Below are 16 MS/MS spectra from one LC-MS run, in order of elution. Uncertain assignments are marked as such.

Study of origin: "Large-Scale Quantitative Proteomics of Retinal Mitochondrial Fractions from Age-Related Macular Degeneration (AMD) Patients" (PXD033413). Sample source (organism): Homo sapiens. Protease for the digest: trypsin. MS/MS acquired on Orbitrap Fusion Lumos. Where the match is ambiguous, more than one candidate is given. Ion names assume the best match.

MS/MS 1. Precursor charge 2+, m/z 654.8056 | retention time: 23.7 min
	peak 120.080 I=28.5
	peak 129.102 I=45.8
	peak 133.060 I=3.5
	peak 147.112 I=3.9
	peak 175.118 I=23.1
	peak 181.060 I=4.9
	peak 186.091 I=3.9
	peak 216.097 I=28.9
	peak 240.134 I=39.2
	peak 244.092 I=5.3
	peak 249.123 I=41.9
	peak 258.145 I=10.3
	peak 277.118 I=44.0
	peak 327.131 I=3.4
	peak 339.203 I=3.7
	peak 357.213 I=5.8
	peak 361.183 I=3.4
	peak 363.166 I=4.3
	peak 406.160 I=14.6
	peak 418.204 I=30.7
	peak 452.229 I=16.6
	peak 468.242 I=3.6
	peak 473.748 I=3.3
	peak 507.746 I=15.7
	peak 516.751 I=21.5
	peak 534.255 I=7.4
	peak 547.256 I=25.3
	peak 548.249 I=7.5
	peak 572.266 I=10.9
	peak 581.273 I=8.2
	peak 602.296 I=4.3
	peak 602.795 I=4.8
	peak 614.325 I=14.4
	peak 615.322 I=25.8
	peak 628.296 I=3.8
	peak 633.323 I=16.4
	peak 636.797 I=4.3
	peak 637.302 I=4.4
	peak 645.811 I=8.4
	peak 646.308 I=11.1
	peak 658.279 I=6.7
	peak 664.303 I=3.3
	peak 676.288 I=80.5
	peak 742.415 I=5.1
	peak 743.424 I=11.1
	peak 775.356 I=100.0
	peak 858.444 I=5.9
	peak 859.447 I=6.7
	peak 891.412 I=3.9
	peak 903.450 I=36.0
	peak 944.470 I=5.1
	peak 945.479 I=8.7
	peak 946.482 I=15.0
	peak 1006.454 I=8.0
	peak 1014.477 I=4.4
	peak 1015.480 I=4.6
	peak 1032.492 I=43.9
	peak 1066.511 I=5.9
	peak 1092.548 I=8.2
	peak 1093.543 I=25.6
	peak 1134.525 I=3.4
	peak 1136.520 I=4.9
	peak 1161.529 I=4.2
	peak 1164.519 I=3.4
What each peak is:
120.08 immonium F
175.12 y1
240.13 internal EK-H2O
244.09 internal EGG
249.12 a2
258.15 internal EK
277.12 b2
339.20 internal EKV-H2O
357.21 internal EKV
361.18 y3
406.16 b3
418.20 y4
452.23 y8 2+
507.75 y9-H2O 2+
516.75 y9 2+
534.26 b4
572.27 y10-H2O 2+
581.27 y10 2+
633.32 b5
658.28 y6-H2O
676.29 y6
775.36 y7
891.41 b7
903.45 y8
1014.48 y9-H2O
1015.48 y9-H2O isotope
1032.49 y9
1161.53 y10
Candidates:
- FEEKVEEGGER (0.99)
Observed mass: 1307.597 Da

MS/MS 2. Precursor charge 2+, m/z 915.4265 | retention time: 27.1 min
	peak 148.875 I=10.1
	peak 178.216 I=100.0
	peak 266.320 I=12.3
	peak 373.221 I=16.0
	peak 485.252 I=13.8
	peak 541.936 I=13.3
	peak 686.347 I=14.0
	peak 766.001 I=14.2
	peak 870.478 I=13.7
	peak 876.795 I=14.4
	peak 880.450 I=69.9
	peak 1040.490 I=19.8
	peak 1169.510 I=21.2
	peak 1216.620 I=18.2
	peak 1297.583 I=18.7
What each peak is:
373.22 y3
686.35 y6
880.45 y8
1040.49 y9
1169.51 y10
1297.58 y11
Candidates:
- KFQEQEC(cam)PPSPEPTR (0.90)
Observed mass: 1828.838 Da

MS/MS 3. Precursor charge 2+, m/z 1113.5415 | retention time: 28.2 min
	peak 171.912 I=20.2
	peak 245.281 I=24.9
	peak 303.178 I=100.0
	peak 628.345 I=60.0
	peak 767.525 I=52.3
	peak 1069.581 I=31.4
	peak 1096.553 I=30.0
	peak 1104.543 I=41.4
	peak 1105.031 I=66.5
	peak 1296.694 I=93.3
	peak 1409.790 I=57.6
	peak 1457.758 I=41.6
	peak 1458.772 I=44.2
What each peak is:
303.18 y2
628.35 y5
1104.54 precursor-H2O 2+
1105.03 precursor-NH3 2+
1296.69 y11
1409.79 y12
Candidates:
- QC(cam)VENADLPEGEKKPIDQR (0.60)
Observed mass: 2225.068 Da

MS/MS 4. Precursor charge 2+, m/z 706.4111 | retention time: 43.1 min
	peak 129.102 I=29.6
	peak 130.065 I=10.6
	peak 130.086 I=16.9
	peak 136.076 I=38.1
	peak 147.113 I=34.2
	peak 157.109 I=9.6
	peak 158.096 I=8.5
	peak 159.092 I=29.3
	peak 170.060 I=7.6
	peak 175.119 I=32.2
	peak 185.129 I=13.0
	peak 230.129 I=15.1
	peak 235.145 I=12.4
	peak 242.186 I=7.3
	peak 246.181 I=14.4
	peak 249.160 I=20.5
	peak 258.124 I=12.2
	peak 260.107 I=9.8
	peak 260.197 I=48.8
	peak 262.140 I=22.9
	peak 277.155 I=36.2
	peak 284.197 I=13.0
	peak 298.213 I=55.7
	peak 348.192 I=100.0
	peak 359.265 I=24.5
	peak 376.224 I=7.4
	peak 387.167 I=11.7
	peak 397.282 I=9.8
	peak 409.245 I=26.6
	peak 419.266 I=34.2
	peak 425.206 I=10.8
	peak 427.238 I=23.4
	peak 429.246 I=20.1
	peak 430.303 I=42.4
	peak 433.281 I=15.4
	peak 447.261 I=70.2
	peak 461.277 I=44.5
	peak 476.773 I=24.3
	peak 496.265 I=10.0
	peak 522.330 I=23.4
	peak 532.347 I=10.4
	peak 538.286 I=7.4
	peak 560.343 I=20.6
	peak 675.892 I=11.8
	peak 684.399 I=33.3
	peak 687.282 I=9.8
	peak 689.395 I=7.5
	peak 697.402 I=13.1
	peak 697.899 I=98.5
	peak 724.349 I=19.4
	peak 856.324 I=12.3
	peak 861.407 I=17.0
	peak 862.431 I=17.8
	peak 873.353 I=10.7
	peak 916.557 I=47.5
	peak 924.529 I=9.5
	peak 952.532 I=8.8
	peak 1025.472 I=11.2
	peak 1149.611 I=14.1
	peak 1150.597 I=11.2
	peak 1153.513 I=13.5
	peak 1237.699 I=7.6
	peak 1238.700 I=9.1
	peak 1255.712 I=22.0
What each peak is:
157.11 y1-H2O
175.12 y1
284.20 internal VIA
427.24 b7 2+
476.77 b8 2+
496.27 b4
689.40 y6-NH3
697.40 precursor-H2O 2+
697.90 precursor-NH3 2+
916.56 y8
952.53 b8
1237.70 b11
1238.70 y11-NH3
1255.71 y11
Candidates:
- RTTHPLFVIATR (0.90)
Observed mass: 1410.808 Da

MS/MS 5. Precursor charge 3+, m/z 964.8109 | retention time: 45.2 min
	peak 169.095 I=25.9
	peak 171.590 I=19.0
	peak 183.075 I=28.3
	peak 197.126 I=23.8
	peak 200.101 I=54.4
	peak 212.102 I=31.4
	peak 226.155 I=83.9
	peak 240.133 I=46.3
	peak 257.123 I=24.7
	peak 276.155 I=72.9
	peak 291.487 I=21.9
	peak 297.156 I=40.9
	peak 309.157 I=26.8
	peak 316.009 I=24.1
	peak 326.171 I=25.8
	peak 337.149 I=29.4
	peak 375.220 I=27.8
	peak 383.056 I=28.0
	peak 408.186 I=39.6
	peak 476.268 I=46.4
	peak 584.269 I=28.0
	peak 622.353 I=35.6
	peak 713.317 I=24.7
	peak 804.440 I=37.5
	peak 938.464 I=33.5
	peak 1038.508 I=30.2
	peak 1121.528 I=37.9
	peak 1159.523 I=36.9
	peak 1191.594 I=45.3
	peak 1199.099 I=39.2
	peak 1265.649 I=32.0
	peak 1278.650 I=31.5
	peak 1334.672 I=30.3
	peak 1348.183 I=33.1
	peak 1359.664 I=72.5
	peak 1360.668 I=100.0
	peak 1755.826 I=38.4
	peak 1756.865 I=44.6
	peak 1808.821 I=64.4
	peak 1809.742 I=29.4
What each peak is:
183.08 b2-NH3
200.10 b2
240.13 internal PAA
257.12 b3
276.16 y2
297.16 internal GPAA
326.17 internal PVE
337.15 b4-NH3
375.22 y3
408.19 b5-NH3
476.27 y4
622.35 internal PKPVEA
804.44 y7
1199.10 y23 2+
1359.66 y13
1360.67 y13 isotope
1755.83 b19-NH3
Candidates:
- AQGPAASAEEPKPVEAPAANSDQTVTVKE (0.90)
Observed mass: 2891.411 Da

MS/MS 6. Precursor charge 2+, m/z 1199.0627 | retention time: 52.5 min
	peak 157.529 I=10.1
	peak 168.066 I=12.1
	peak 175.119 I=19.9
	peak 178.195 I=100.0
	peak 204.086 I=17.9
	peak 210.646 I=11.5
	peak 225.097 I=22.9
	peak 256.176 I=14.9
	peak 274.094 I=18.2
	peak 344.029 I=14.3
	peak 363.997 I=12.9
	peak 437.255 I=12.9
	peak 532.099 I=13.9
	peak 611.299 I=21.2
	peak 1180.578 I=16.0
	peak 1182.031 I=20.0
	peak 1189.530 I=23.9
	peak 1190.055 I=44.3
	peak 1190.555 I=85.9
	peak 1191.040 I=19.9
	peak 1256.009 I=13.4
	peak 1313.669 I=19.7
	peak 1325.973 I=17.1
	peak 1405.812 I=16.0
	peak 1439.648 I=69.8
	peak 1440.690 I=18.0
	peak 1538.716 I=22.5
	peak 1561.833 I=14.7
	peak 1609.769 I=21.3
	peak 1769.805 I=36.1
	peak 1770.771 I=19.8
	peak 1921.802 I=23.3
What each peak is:
175.12 y1
611.30 y4
1190.06 precursor-H2O 2+
1190.56 precursor-NH3 2+
1439.65 y12
1538.72 y13
1609.77 y14
1769.81 y15
Candidates:
- QKGTNVC(cam)AVANGGC(cam)QQLC(cam)LYR (0.90)
Observed mass: 2396.111 Da

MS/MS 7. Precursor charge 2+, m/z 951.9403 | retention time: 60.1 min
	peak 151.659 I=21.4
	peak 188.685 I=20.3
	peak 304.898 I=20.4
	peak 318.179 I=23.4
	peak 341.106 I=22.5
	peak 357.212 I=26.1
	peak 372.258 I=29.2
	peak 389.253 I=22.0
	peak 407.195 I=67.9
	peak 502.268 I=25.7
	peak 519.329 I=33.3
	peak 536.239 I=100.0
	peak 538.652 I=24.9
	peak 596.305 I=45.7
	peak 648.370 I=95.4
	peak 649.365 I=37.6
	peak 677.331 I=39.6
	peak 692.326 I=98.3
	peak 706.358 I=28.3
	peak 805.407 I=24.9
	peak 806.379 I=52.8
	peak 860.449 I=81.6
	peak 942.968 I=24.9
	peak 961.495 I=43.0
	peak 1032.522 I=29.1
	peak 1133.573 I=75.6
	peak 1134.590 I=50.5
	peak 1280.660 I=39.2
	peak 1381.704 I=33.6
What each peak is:
341.11 b4-H2O
372.26 y3
519.33 y4
860.45 y7
961.50 y8
1032.52 y9
1133.57 y10
1280.66 y11
1381.70 y12
Candidates:
- EDGGYTFTATPEDFPKK (0.99)
Observed mass: 1901.866 Da

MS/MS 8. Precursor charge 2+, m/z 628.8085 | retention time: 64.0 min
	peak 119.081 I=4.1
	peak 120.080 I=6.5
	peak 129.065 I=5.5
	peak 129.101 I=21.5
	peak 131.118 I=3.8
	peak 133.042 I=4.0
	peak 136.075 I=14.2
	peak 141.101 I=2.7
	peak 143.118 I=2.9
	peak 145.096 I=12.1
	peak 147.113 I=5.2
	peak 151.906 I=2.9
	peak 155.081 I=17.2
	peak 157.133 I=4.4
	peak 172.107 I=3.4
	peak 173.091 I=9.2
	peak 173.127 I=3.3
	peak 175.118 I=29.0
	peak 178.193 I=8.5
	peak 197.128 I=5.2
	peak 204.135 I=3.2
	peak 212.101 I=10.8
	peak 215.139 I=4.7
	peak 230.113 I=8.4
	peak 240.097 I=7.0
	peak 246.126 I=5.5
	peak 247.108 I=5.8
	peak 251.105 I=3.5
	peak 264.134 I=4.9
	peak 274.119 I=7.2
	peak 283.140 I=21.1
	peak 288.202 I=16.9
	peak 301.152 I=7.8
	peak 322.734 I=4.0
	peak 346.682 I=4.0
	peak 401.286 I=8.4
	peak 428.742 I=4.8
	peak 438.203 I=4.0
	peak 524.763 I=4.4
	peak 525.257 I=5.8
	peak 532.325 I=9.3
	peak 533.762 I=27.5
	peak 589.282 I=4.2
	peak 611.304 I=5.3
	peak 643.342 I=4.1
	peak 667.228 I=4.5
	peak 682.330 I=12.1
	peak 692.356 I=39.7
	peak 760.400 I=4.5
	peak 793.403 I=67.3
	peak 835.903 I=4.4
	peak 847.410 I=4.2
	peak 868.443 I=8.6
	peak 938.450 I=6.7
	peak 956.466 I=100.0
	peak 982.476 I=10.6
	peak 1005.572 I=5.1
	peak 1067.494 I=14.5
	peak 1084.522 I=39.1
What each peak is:
133.04 immonium C(cam)
136.08 immonium Y
145.10 a2
155.08 b2-H2O
173.09 b2
175.12 y1
212.10 internal TQ-H2O
230.11 internal TQ
283.14 b3-H2O
288.20 y2
301.15 b3
346.68 y5 2+
401.29 y3
532.33 y4
533.76 y8-H2O 2+
692.36 y5
793.40 y6
938.45 y7-H2O
956.47 y7
1067.49 y8-NH3
1084.52 y8
Candidates:
- ATQYTC(cam)MLLR (0.99)
Observed mass: 1255.602 Da

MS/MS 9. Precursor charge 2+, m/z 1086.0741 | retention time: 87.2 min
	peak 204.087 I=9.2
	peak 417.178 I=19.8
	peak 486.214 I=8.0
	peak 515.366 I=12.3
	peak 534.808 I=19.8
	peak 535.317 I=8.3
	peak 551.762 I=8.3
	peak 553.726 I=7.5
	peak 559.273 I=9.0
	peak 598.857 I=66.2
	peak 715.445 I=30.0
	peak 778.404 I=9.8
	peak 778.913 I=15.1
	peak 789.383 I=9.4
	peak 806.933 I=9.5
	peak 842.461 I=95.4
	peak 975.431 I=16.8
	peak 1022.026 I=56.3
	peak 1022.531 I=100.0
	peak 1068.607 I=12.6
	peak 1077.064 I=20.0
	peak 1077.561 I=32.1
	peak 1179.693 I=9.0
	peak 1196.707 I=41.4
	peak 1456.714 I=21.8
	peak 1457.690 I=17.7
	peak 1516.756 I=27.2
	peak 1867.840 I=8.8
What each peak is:
417.18 internal PGFD
515.37 y4
559.27 b6
598.86 y10 2+
715.45 y6
842.46 y15 2+
975.43 b10
1077.06 precursor-H2O 2+
1077.56 precursor-NH3 2+
1179.69 y10-NH3
1196.71 y10
1456.71 b14
Candidates:
- GTITDAPGFDPLRDAEVLRK (0.90)
Observed mass: 2170.134 Da

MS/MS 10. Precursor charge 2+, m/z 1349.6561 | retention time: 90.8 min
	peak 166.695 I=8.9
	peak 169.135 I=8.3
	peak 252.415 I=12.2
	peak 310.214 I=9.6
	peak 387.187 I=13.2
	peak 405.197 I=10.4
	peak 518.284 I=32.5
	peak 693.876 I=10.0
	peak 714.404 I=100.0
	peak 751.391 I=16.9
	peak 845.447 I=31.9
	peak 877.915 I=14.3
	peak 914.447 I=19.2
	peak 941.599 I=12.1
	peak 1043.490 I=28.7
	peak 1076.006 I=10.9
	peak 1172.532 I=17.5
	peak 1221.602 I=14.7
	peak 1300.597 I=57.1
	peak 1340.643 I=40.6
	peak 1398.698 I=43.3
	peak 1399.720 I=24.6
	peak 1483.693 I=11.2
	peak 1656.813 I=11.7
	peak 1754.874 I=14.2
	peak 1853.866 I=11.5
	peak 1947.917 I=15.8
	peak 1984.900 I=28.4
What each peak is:
310.21 internal PVL
387.19 y3-H2O
405.20 y3
518.28 y4
714.40 y6
751.39 b6
845.45 y7
877.92 b14 2+
914.45 b7
1043.49 b8
1172.53 b9
1300.60 b10
1340.64 precursor-H2O 2+
1398.70 y12
1853.87 b15
1947.92 y16
1984.90 b16
Candidates:
- EKVWAHYEEQPVEEVMPVLEEK (0.90)
Observed mass: 2697.298 Da

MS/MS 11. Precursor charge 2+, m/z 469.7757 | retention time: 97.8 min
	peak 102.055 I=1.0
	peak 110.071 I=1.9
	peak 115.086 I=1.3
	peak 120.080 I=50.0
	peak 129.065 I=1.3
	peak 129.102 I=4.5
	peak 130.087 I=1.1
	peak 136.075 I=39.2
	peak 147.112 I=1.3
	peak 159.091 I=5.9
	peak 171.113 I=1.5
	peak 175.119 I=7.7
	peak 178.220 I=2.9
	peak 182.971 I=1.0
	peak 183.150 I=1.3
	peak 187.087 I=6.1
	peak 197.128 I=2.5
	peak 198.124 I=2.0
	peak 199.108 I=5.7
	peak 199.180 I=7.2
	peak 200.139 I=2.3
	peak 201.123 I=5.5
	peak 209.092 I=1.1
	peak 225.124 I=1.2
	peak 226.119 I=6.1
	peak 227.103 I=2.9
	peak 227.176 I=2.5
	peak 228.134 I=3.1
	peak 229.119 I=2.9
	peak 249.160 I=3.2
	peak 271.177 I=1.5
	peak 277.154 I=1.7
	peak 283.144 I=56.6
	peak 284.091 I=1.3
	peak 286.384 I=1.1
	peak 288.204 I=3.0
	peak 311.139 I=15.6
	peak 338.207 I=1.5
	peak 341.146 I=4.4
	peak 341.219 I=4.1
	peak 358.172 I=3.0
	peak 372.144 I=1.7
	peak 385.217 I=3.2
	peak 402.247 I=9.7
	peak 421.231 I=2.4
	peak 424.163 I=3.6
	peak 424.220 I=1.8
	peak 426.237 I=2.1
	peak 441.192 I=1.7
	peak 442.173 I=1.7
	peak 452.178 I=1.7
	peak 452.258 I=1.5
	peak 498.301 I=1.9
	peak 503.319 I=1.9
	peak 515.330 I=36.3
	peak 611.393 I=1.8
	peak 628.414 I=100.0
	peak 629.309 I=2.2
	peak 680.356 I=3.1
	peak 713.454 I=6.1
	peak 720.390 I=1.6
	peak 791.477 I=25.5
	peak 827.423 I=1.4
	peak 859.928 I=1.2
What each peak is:
120.08 immonium F
136.08 immonium Y
175.12 y1
199.18 internal LL-CO
200.14 internal LN-CO
227.18 internal LL
228.13 internal LN
249.16 internal YL-CO
271.18 y2-NH3
277.15 internal YL
283.14 a2
288.20 y2
311.14 b2
341.22 internal LLN
385.22 y3-NH3
402.25 y3
424.22 b3
498.30 y4-NH3
515.33 y4
611.39 y5-NH3
628.41 y5
791.48 y6
Candidates:
- FYLLNIR (0.99)
Observed mass: 937.537 Da

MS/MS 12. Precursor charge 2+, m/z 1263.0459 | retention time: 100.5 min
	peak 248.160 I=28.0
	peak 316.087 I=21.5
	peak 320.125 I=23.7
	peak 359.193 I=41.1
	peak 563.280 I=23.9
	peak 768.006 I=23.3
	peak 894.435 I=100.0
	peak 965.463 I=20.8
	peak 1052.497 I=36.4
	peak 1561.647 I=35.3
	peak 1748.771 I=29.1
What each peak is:
248.16 y2
320.13 b3
359.19 y3-H2O
563.28 y4
894.44 y7
965.46 y8
1052.50 y9
Candidates:
- FGDEDLTWQDEHSAPFSWETK (0.90)
Observed mass: 2524.077 Da

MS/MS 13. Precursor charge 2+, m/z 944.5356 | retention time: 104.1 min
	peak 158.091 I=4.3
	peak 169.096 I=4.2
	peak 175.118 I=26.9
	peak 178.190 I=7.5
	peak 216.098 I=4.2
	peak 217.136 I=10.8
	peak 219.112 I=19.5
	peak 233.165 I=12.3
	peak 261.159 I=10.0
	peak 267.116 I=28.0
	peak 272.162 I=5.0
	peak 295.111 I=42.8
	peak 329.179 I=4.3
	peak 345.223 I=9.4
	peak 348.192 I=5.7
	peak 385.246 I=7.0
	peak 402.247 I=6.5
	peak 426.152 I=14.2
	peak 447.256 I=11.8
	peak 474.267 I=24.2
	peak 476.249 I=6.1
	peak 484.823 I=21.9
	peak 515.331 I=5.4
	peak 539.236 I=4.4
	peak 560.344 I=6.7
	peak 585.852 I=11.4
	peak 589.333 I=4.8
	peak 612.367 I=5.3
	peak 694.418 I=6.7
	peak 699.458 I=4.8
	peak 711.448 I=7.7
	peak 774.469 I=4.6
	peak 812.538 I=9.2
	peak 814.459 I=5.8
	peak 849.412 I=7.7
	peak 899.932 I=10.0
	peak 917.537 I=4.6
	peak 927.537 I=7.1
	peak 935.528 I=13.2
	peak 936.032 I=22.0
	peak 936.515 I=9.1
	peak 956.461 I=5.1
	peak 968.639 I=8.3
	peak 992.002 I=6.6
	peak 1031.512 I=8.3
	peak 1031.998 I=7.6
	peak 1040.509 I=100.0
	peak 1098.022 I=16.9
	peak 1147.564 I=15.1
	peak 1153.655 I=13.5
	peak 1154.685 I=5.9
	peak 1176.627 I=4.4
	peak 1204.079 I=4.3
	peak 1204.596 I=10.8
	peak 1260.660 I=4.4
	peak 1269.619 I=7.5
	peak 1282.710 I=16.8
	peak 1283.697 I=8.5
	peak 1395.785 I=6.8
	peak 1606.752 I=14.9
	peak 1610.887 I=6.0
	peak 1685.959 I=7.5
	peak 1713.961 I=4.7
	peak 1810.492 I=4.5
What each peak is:
158.09 y1-NH3
175.12 y1
233.17 a2
261.16 b2
348.19 b3
402.25 y3
476.25 b4
484.82 y8 2+
515.33 y4
585.85 y10 2+
589.33 b5
699.46 y6
812.54 y7
814.46 y14 2+
935.53 precursor-H2O 2+
936.03 precursor-NH3 2+
968.64 y8
1153.66 y10-NH3
1260.66 b11
1282.71 y11-NH3
1395.79 y12-NH3
1610.89 y14-NH3
1685.96 a15
1713.96 b15
Candidates:
- FLSQIESDRLALLQVR (0.99)
Observed mass: 1887.057 Da
Likely co-fragmented peptide: YMMIVDPAISSSGPAGSYRPYDEGLR (3+), giving b2 295.11, y3 345.22, b3 426.15, y4 474.27, b4 539.24, y7 849.41

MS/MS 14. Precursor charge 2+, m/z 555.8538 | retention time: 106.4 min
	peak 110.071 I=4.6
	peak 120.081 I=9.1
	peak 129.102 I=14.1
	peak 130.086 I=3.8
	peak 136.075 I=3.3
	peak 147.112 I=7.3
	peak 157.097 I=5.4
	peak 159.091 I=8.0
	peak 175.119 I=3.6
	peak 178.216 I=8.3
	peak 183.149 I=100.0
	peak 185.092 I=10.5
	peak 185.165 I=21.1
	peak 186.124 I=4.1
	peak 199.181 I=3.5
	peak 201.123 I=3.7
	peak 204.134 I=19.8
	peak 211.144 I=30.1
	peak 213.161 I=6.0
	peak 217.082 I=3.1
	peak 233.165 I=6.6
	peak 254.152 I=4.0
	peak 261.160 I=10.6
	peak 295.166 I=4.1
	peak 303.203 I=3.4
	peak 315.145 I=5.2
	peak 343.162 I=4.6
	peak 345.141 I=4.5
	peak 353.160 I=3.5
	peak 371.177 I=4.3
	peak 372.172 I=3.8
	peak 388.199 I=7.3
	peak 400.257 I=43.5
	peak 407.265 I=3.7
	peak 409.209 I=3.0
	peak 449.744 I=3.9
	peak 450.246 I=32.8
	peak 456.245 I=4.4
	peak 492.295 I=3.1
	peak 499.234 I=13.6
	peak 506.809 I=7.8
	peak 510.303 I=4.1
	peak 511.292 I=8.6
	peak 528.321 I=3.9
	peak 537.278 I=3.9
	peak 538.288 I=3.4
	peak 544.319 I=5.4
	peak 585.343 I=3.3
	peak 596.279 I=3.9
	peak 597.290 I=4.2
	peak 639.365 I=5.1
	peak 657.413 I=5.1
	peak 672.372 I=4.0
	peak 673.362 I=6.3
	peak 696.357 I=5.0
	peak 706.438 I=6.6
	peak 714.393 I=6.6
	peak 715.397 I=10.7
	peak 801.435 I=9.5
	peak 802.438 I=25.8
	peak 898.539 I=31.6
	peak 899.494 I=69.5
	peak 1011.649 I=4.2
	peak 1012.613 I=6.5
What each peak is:
110.07 immonium H
120.08 immonium F
129.10 y1-H2O
130.09 y1-NH3
147.11 y1
185.17 a2
213.16 b2
407.27 y3
544.32 y4
657.41 y5
898.54 y8
1011.65 y9
Candidates:
- VLGALLHFLK (0.90)
Observed mass: 1109.693 Da

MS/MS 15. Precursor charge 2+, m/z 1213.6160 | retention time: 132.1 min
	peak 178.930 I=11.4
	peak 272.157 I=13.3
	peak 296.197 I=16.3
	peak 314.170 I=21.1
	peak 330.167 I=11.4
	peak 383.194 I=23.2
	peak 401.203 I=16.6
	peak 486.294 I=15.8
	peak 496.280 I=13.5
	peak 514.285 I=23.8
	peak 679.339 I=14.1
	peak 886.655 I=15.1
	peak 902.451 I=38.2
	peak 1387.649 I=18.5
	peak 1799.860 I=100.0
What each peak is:
296.20 b3-H2O
314.17 internal LEA
330.17 internal SLE
401.20 internal SLEA
486.29 a5
496.28 b5-H2O
514.29 b5
902.45 y7
1387.65 y11
1799.86 y15
Candidates:
- LSLEAIPDTVNLEEPFHITC(cam)K (0.60)
Observed mass: 2425.217 Da

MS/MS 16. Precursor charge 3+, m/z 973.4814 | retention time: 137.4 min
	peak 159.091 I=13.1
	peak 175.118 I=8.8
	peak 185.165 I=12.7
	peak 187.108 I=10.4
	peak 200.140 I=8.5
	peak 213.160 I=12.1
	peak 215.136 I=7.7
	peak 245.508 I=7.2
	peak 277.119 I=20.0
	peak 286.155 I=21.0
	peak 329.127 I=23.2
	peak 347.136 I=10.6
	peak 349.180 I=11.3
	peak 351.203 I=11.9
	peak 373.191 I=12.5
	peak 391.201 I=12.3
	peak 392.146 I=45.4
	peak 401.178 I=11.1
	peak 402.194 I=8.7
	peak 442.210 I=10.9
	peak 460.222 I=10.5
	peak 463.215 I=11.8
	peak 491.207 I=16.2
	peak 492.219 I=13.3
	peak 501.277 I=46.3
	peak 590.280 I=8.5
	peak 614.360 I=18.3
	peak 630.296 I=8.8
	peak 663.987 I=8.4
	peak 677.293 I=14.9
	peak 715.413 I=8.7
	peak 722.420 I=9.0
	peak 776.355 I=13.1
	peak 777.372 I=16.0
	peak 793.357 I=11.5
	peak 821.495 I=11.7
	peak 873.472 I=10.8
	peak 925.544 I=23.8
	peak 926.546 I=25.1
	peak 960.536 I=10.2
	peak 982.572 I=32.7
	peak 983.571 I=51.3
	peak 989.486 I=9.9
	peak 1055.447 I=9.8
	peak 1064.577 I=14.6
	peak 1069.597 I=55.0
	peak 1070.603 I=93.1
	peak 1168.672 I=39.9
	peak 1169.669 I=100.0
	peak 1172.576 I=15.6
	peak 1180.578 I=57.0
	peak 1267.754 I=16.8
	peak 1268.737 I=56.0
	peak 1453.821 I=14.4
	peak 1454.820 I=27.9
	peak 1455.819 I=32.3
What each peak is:
175.12 y1
185.17 a2
213.16 b2
349.18 y3
373.19 b3
442.21 b4-H2O
460.22 b4
722.42 y6
821.50 y7
989.49 y17 2+
1064.58 y9
1180.58 y21 2+
Candidates:
- LVC(cam)SVPGVEGDTHFDQLQDVFLLSSR (0.90)
Observed mass: 2917.422 Da
Likely co-fragmented peptide: FEDVWVVSGPLTLPQTR (2+), giving b2 277.12, b3 392.15, y4 501.28, y5 614.36, b5 677.29, y6 715.41, y8 925.54, y9 982.57, y10 1069.60, y11 1168.67, y13 1453.82